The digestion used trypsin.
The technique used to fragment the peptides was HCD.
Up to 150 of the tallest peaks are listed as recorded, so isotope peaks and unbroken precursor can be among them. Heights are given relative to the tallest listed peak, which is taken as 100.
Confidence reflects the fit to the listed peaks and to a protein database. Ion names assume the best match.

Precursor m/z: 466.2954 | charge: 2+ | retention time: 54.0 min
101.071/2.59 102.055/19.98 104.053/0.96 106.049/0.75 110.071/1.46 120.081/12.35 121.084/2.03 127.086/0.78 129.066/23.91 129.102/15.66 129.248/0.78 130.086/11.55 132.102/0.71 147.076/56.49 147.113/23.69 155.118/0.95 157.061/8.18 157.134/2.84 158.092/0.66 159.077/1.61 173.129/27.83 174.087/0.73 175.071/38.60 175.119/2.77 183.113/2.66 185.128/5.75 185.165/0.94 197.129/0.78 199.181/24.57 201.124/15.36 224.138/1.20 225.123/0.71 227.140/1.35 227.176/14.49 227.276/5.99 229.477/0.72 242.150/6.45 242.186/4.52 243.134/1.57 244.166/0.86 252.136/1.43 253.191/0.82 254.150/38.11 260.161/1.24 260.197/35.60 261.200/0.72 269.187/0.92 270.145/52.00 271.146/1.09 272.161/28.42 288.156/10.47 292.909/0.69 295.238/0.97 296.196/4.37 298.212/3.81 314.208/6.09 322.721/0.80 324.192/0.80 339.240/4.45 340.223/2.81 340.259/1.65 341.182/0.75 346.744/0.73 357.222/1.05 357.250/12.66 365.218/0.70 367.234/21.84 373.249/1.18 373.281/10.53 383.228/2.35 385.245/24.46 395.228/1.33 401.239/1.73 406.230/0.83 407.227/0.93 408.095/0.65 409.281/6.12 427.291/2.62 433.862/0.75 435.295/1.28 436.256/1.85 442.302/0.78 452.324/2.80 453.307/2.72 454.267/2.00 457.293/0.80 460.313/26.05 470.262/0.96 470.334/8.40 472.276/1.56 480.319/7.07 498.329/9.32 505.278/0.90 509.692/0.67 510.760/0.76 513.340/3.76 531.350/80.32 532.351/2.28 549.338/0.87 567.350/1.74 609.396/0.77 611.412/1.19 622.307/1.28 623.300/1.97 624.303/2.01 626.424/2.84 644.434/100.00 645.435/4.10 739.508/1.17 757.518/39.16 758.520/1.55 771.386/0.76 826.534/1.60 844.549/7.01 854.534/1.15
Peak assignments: 129.102 [y1-H2O]; 130.086 [y1-NH3]; 147.076 [a2]; 147.113 [y1]; 157.061 [b2-H2O]; 157.134 [internal LA-CO]; 159.077 [internal AS]; 173.129 [internal SL-CO]; 175.071 [b2]; 183.113 [internal SL-H2O]; 185.128 [internal LA]; 199.181 [internal LL-CO]; 201.124 [internal SL]; 227.176 [internal LL]; 242.186 [y2-H2O]; 254.150 [internal LAS-H2O]; 260.161 [a3]; 260.197 [y2]; 261.200 [y2 13C]; 270.145 [b3-H2O]; 271.146 [b3-H2O 13C]; 272.161 [internal LAS]; 288.156 [b3]; 298.212 [internal LLA]; 314.208 [y6-NH3++]; 322.721 [y6++]; 373.281 [y3]; 383.228 [b4-H2O]; 385.245 [internal SLLA]; 401.239 [b4]; 442.302 [y4-H2O]; 454.267 [b5-H2O]; 457.293 [precursor-H2O++]; 460.313 [y4]; 472.276 [b5]; 513.340 [y5-H2O]; 531.350 [y5]; 532.351 [y5 13C]; 626.424 [y6-H2O]; 644.434 [y6]; 645.435 [y6 13C]; 739.508 [y7-H2O]; 757.518 [y7]; 758.520 [y7 13C]; 826.534 [y8-H2O]; 844.549 [y8]
Proposed sequence: SSLLASLLK
Match confidence: 99%
Mods: none; Molecular formula: C42H78N10O13; Calculated mass: 930.5750 Da; Cleavages seen: 8 of 8; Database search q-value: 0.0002; Neutral mass: 930.576 Da; Specificity: one end was not made by the enzyme; Residues whose order the peaks leave open: none